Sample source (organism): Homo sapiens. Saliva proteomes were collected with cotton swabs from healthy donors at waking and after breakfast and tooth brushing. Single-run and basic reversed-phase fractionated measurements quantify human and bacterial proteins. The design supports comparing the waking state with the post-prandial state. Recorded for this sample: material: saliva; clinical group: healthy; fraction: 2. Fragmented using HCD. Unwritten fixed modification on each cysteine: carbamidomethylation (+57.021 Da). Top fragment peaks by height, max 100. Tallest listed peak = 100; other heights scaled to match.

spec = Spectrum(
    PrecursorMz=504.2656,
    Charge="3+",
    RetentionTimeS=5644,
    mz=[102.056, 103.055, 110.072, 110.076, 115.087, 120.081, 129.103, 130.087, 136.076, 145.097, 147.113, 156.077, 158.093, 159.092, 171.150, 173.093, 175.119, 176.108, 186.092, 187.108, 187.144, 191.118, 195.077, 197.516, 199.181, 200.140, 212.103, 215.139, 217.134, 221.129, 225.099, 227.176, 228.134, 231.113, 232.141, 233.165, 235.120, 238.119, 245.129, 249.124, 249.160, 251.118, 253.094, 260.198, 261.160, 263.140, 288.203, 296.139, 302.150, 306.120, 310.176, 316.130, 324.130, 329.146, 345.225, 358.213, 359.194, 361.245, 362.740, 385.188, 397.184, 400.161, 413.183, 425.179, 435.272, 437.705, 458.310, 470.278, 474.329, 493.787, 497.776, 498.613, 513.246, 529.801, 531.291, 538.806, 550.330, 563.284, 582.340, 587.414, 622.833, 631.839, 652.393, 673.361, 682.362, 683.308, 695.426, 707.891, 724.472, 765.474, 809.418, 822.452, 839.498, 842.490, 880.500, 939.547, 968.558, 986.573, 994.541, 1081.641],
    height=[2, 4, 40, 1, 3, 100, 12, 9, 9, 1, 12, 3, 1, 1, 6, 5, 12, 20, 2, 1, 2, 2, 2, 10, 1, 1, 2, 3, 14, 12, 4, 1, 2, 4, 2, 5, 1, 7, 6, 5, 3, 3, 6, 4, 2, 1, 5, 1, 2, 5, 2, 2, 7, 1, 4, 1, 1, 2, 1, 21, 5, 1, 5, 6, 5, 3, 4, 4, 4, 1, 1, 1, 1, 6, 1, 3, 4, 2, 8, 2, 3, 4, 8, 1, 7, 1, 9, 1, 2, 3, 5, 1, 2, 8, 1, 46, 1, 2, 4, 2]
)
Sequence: FTADHPFLFFIR
Estimated probability: 0.99
Could also be: none
Monoisotopic mass: 1509.7769 Da; Error: -1.3 ppm; Matched intensity: 58%; From protein: Leukocyte elastase inhibitor (SERPINB1, P30740); Position in protein: 352-363; Protein's organism: Homo sapiens; Order not fixed by the main ion series: A3-D4
Marked peaks: 110.072: imm(H), 120.081: imm(F), 145.097: int(TA-CO), 158.093: y1-NH3, 173.093: int(TA), 175.119: y1, 217.134: int(PF-CO), 221.129: a2, 225.099: int(DH-CO), 231.113: b2-H2O, 233.165: int(FL-CO), 235.120: int(HP), 245.129: int(PF), 249.124: b2, 253.094: int(DH), 261.160: int(FL), 288.203: y2, 302.150: b3-H2O, 324.130: int(ADH), 358.213: int(PFL), 425.179: int(TADH), 435.272: y3, 470.278: y7++, 538.806: y8++, 582.340: y4, 622.833: y10-H2O++, 631.839: y10++, 673.361: y11-H2O++, 682.362: y11++, 695.426: y5, 842.490: y6, 939.547: y7